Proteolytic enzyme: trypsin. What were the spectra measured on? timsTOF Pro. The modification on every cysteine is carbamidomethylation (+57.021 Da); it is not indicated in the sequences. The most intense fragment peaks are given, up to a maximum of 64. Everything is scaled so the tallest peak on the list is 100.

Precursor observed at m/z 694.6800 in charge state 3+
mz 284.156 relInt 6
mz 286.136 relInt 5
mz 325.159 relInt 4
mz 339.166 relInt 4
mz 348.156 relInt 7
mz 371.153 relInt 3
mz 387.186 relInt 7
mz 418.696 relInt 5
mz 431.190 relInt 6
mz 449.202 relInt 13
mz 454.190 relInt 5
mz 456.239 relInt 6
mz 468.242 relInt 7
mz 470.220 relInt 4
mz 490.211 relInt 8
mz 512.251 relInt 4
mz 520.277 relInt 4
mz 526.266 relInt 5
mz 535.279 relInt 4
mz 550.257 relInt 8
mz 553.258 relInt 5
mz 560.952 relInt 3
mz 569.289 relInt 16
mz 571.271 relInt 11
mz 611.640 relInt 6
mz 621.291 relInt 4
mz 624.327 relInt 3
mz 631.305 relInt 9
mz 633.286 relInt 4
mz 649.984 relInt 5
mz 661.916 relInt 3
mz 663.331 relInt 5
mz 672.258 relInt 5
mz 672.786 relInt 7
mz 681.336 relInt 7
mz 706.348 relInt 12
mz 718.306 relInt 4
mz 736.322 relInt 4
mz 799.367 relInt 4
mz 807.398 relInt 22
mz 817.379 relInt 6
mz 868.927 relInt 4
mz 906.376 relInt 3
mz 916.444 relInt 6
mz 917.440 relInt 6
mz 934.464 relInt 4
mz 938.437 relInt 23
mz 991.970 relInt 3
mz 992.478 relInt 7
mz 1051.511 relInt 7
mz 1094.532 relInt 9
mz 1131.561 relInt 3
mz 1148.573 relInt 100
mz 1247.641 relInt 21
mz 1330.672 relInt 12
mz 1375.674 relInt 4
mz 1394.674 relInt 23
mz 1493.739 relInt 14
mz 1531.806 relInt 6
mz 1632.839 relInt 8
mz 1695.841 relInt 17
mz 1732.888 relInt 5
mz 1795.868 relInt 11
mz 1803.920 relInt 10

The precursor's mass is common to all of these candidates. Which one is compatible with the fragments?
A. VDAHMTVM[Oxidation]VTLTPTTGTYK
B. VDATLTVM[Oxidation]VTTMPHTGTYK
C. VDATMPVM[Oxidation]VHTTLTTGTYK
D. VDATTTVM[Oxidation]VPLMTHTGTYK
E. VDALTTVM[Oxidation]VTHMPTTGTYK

The peptide is VDATTTVM[Oxidation]VPLMTHTGTYK (D). Ion types: b and y; matched: 5 for A, 9 for B, 7 for C, 17 for D and 5 for E.

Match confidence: 99%
Peak labels:
- b3, 286.14
- TVM[Oxidation] internal, 348.16
- b4, 387.19
- TTVM[Oxidation] internal, 449.20
- y4, 468.24
- b5-H2O, 470.22
- y9 2+, 526.27
- y5, 569.29
- b6-H2O, 571.27
- y11 2+, 624.33
- PLMTHT internal, 681.34
- y6, 706.35
- y7, 807.40
- b8-H2O, 817.38
- b9-H2O, 916.44
- b9-H2O iso1, 917.44
- b9, 934.46
- y8, 938.44
- y18 2+, 991.97
- y18 2+ iso1, 992.48
- y9, 1051.51
- y10-NH3, 1131.56
- y10, 1148.57
- y11, 1247.64
- y12-CH4SO, 1330.67
- y12, 1394.67
- y13, 1493.74
- y15, 1695.84
- y16-CH4SO, 1732.89
- y17-CH4SO, 1803.92